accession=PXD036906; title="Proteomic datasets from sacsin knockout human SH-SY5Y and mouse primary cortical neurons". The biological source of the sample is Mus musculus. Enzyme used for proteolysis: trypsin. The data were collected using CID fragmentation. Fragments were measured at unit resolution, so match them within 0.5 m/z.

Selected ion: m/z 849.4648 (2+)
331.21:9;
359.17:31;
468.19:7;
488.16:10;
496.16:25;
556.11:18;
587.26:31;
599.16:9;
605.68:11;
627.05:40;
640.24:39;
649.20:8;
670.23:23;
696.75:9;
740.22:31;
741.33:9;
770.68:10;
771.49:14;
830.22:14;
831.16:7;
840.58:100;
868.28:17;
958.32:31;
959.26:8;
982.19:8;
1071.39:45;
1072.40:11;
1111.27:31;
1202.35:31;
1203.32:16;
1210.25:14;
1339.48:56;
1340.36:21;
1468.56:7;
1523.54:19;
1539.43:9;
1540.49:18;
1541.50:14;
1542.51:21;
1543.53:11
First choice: (tmt)-EHMIQNEVSILR
Assignment confidence: very strong
Modifications: a TMT 6/10/11-plex tag on the N-terminus | Calculated monoisotopic mass: 1696.9133 Da | Precursor mass error: +1.0 ppm | Explained intensity: 82% | From protein: Serine/threonine-protein kinase DCLK1 (Dclk1, Q9JLM8) | Location: 446-457
Labelled peaks:
331.21:9 [a1];
359.17:31 [b1];
468.19:7 [a2];
488.16:10 [y4];
496.16:25 [b2];
556.11:18 [b7(2+)];
587.26:31 [y5];
599.16:9 [a3];
605.68:11 [b8(2+)];
627.05:40 [b3];
640.24:39 [unknown];
649.20:8 [b9(2+)];
670.23:23 [y11(2+)];
696.75:9 [unknown];
740.22:31 [b4];
741.33:9 [b4 13C];
770.68:10 [unknown];
771.49:14 [unknown];
830.22:14 [y7];
831.16:7 [y7 13C];
840.58:100 [parent-18(2+)];
868.28:17 [b5];
958.32:31 [y8];
959.26:8 [y8 13C];
982.19:8 [b6];
1071.39:45 [y9];
1072.40:11 [y9 13C];
1111.27:31 [b7];
1202.35:31 [y10];
1203.32:16 [y10 13C];
1210.25:14 [b8];
1339.48:56 [y11];
1340.36:21 [y11 13C];
1468.56:7 [unknown];
1523.54:19 [b11];
1539.43:9 [unknown];
1540.49:18 [unknown];
1541.50:14 [unknown];
1542.51:21 [unknown];
1543.53:11 [unknown]